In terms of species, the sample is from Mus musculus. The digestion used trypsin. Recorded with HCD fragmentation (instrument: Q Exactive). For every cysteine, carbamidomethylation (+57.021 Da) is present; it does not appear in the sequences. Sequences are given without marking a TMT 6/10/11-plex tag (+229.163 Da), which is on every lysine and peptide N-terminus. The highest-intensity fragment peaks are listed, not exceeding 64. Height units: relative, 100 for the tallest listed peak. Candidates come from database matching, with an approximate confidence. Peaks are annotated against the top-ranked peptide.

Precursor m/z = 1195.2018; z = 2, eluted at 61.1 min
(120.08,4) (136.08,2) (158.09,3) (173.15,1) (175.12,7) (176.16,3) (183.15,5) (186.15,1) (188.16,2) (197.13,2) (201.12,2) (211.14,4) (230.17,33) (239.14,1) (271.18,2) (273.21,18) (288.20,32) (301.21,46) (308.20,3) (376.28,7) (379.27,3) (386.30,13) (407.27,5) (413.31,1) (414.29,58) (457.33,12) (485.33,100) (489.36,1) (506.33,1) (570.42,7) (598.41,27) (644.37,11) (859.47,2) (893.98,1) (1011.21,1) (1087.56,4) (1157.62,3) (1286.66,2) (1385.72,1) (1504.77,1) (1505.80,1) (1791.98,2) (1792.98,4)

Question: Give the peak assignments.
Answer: 175.12 = y1 +R, 288.20 = y2 +L, 644.37 = y5 +QLD, 1157.62 = y10, 1286.66 = y11 +E, 1385.72 = y12 +V, 1791.98 = y16, 301.21 = b1 +A, 414.29 = b2 +L, 485.33 = b3 +A, 598.41 = b4 +L, 158.09 = y1-NH3, 271.18 = y2-NH3, 273.21 = a1, 386.30 = a2, 457.33 = a3, 570.42 = a4, 183.15 = internal LP-CO, 211.14 = internal LP, 308.20 = internal LPP, 407.27 = internal PPLV, 506.33 = internal PPLVV, 230.17 = intact tag

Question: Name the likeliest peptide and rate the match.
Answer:
1. ALALPPLVVEGIEVDQLDLR	99%

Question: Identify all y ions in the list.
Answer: y1, y2, y5, y10, y11, y12 and y16.